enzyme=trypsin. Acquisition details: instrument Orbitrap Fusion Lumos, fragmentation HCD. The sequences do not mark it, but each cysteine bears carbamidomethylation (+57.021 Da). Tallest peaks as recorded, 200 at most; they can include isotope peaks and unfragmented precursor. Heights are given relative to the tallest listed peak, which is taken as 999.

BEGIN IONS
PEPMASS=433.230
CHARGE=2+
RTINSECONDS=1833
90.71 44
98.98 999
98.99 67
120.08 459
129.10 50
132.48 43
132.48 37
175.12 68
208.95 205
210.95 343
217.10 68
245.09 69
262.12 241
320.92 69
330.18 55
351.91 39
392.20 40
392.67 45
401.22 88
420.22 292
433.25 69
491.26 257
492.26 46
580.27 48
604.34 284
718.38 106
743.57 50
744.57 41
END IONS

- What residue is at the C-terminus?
  R, arginine.

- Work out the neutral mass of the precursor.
  Take the m/z, subtract 1.00728, multiply what remains by 2, and you get 864.445 Da.

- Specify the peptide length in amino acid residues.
  8 residues in total.

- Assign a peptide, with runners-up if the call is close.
  - FNLASSAR	0.99

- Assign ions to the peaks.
  imm(F) (120.08); y1 (175.12); b2-NH3 (245.09); b2 (262.12); y4 (420.22); y5 (491.26); y5 M+1 (492.26); y6 (604.34); y7 (718.38)

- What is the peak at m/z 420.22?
  That's y4 at m/z 420.22, in other words the last 4 residues (SSAR), charge 1+.

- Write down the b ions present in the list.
  b2.

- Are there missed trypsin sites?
  None.